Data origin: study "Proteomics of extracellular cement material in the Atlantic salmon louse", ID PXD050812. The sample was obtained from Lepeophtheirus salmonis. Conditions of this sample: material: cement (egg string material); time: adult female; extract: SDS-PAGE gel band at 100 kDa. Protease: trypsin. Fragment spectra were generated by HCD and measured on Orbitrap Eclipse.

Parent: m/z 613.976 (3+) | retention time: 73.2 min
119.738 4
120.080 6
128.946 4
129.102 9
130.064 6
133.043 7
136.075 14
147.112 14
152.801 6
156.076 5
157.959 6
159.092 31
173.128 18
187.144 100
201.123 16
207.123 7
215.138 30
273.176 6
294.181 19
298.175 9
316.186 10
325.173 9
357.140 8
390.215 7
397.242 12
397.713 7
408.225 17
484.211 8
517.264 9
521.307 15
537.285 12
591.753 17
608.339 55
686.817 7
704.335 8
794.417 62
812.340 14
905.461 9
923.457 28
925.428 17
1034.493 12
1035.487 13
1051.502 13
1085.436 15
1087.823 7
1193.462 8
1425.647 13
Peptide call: TITVSGTEQEWSLNFK
Assignment confidence: near certain, 99%
Molecular formula: C82H126N20O28; Calculated monoisotopic mass: 1838.9050 Da; Intensity explained: 70%; Precursor neutral mass: 1838.906 Da; Residues the ladder does not order: T1-I2, S5-Q9
Peaks accounted for:
119.738 4 ?
120.080 6 imm F
128.946 4 ?
129.102 9 y(1)-H2O+
130.064 6 ?
133.043 7 ?
136.075 14 ?
147.112 14 y(1)+
152.801 6 ?
156.076 5 ?
157.959 6 ?
159.092 31 imm W
173.128 18 int. TV-CO
187.144 100 a(2)+
201.123 16 int. TV
207.123 7 ?
215.138 30 b(2)+
273.176 6 ?
294.181 19 y(2)+
298.175 9 b(3)-H2O+
316.186 10 b(3)+
325.173 9 ?
357.140 8 ?
390.215 7 y(3)-H2O+
397.242 12 b(4)-H2O+
397.713 7 y(6)++
408.225 17 y(3)+
484.211 8 ?
517.264 9 y(8)-H2O++
521.307 15 y(4)+
537.285 12 ?
591.753 17 ?
608.339 55 y(5)+
686.817 7 ?
704.335 8 y(12)-H2O++
794.417 62 y(6)+
812.340 14 ?
905.461 9 ?
923.457 28 y(7)+
925.428 17 ?
1034.493 12 y(8)-NH3+
1035.487 13 ?
1051.502 13 ?
1085.436 15 ?
1087.823 7 ?
1193.462 8 ?
1425.647 13 y(12)+